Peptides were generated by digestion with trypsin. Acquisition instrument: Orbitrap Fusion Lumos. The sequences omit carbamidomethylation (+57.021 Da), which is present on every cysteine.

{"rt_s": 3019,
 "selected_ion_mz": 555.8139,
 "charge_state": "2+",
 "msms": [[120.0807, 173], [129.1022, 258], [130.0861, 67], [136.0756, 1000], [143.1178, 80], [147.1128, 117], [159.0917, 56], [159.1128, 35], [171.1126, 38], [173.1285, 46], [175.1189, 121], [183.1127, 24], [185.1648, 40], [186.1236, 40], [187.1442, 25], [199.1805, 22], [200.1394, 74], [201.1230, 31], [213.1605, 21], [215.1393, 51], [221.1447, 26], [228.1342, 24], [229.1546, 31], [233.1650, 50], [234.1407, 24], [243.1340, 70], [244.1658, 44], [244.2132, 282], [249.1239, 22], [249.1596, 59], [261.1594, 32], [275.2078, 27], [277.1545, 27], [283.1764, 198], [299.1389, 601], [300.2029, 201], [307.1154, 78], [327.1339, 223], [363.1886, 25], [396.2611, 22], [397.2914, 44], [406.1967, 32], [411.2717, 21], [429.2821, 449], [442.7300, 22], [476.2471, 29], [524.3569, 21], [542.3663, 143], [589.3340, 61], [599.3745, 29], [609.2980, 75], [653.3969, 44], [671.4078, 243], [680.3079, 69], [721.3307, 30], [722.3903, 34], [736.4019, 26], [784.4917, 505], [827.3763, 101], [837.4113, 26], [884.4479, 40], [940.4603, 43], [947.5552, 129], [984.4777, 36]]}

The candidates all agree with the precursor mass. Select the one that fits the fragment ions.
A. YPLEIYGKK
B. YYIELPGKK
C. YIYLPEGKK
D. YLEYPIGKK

Option B: YYIELPGKK. Matched ions (b and y): 3 for A, 8 for B, 5 for C and 6 for D.

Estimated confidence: 0.99
Assigned peaks: y1 (147.1128), y2 (275.2078), y4 (429.2821), y5 (542.3663), y6 (671.4078), y7 (784.4917), y8 (947.5552), b2 (327.1339), y1-H2O (129.1022), y1-NH3 (130.0861), y4-H2O (411.2717), y6-H2O (653.3969), a2 (299.1389), internal-GK (186.1236), internal-IE-CO (215.1393), internal-IE (243.1340), internal-YI-CO (249.1596), internal-YI (277.1545), internal-PGK (283.1764), internal-LPGK (396.2611), internal-YIE (406.1967), imm. Y (136.0756)